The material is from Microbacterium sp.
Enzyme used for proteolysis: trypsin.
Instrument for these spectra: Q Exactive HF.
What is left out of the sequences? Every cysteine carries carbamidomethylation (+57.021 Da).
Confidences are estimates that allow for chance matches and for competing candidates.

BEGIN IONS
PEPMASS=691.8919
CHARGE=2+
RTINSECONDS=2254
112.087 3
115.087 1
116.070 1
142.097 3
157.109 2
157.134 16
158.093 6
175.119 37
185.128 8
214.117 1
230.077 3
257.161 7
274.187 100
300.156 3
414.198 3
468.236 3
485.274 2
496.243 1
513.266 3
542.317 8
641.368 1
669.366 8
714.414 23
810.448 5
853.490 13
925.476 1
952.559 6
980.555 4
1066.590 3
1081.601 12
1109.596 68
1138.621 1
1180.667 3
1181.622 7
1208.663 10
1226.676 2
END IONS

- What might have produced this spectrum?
    ALDNVRPTLEVR	confident

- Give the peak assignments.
  112.087,imm. R-NH3
157.109,y1-H2O
157.134,a2
158.093,y1-NH3
175.119,y1
185.128,b2
214.117,int NV
230.077,int DN
257.161,y2-NH3
274.187,y2
300.156,b3
414.198,b4
485.274,a5
496.243,b5-NH3
513.266,b5
542.317,y9++
641.368,a6
669.366,b6
714.414,y6
853.490,y7-NH3
952.559,y8-NH3
980.555,b9
1066.590,y9-NH3
1081.601,a10
1109.596,b10
1180.667,a11
1181.622,y10-NH3
1208.663,b11

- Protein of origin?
  30S ribosomal protein S7 (rpsG, A0ACD4B4C4, Microbacterium maritypicum), residues 65 to 76.